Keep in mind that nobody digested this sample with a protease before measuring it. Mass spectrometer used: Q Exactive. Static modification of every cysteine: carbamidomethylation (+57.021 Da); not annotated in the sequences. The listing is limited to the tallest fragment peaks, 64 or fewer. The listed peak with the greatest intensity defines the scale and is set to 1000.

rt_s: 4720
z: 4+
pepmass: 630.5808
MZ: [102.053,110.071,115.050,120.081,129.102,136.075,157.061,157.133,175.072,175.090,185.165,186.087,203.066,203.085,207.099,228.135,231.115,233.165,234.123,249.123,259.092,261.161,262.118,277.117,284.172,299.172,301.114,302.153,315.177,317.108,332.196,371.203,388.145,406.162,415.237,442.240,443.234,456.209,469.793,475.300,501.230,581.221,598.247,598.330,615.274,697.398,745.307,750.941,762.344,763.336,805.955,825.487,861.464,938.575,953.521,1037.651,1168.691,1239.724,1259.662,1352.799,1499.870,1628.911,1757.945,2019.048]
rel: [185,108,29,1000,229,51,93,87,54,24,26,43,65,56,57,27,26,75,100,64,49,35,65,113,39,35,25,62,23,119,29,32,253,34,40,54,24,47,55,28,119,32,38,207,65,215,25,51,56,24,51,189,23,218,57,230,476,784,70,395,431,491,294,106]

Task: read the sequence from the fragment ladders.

The precursor ion at m/z 630.5808 carries charge 4+, so its neutral mass is 2518.294 Da.

The y series is read from the C-terminus and starts from water plus a proton (19.018):
y2 284.172: +265.154 = a gap that fits H + K (order open)
y3 371.203: +87.031 = S
y4 442.240: +71.037 = A
y? 598.330: +156.090 = a gap that fits R, or G + V (order open)
y? 697.398: +99.068 = V
y? 825.487: +128.089 = K
y? 938.575: +113.088 = L/I
y? 1037.651: +99.076 = V
y? 1168.691: +131.040 = M
y? 1239.724: +71.033 = A
y? 1352.799: +113.075 = L/I
y? 1499.870: +147.071 = F
y? 1628.911: +129.041 = E
y? 1757.945: +129.034 = E
y? 2019.048: +261.103 = a gap that fits F + N (order open)
From: last y ion; to: whole peptide (MH+); difference: 500.25 = a gap of unknown composition

b ladder from the N-terminus, baseline proton = 1.007:
b2 203.066: +202.059 = a gap that fits A + M, or D + S (order open)
b3 317.108: +114.042 = N
b4 388.145: +71.037 = A
b5 501.230: +113.085 = L/I
b6 615.274: +114.044 = N
b7 762.344: +147.070 = F

Reading, N- to C-terminus: <202.059>NALNFEEFLAMVLKV<156.090>AS<265.154> (unresolved stretches are given as masses). L = Leu or Ile.

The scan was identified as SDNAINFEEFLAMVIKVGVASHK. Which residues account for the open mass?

SD accounts for the 202.059 gap (calc. 202.059).
GV accounts for the 156.090 gap (calc. 156.090).
HK accounts for the 265.154 gap (calc. 265.154).
Its calculated mass is 2518.289 Da, and the precursor gives 2518.294.

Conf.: 0.99
Explained peaks: immonium E = 102.053 | immonium H = 110.071 | immonium F = 120.081 | y1-H2O = 129.102 | a2 = 175.072 | int. AM-CO = 175.090 | int. NA = 186.087 | b2 = 203.066 | int. AM = 203.085 | int. IN = 228.135 | int. MV = 231.115 | int. FL-CO = 233.165 | int. NF-CO = 234.123 | int. FE-CO = 249.123 | int. EE = 259.092 | int. FL = 261.161 | int. NF = 262.118 | int. FE = 277.117 | y2 = 284.172 | int. NAI = 299.172 | int. DNA = 301.114 | int. AMV = 302.153 | b3 = 317.108 | int. FLA = 332.196 | y3 = 371.203 | b4 = 388.145 | int. FEE = 406.162 | int. LAMV = 415.237 | y4 = 442.240 | y9²⁺ = 469.793 | b5 = 501.230 | b6-NH3 = 598.247 | y6 = 598.330 | b6 = 615.274 | y7 = 697.398 | b7-NH3 = 745.307 | b7 = 762.344 | y15-H2O²⁺ = 805.955 | y8 = 825.487 | y9 = 938.575 | y10 = 1037.651 | y11 = 1168.691 | y12 = 1239.724 | y13 = 1352.799 | y14 = 1499.870 | y15 = 1628.911 | y16 = 1757.945 | y18 = 2019.048